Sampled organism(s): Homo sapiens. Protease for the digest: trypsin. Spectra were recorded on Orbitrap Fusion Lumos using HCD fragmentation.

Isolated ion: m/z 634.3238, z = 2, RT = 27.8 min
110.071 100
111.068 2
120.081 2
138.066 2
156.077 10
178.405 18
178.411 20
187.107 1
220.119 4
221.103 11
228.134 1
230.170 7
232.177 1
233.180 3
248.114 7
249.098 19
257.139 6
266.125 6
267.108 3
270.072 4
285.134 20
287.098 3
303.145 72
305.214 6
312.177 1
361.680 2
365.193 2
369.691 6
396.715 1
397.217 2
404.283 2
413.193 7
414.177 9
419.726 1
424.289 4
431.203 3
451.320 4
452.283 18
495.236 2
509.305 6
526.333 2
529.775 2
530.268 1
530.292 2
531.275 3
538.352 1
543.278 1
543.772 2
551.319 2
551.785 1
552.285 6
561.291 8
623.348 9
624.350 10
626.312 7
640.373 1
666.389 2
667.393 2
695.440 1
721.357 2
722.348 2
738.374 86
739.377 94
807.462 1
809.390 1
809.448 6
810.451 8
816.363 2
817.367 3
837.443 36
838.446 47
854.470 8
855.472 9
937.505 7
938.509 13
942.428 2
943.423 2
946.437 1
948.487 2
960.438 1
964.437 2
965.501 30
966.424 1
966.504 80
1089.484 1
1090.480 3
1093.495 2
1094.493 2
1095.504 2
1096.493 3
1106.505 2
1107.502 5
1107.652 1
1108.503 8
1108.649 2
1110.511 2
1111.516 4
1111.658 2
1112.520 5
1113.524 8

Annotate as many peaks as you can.
303.145 y2 +HF | 431.203 y3 +Q | 530.268 y4 +V | 816.363 y7 +GND | 452.283 b1 +[TMTpro]-F | 509.305 b2 +G | 623.348 b3 +N | 738.374 b4 +D | 837.443 b5 +V | 965.501 b6 +Q | 551.785 b7^2+ +H | 285.134 y2-H2O | 413.193 y3-H2O | 414.177 y3-NH3 | 424.289 a1 | 809.448 a5 | 937.505 a6 | 228.134 internal VQ | 266.125 internal QH | 287.098 internal GND | 365.193 internal VQH | 110.071 imm(H) | 120.081 imm(F) | 305.214 whole tag

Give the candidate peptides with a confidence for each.
[TMTpro]-FGNDVQHF
Certainty: almost certain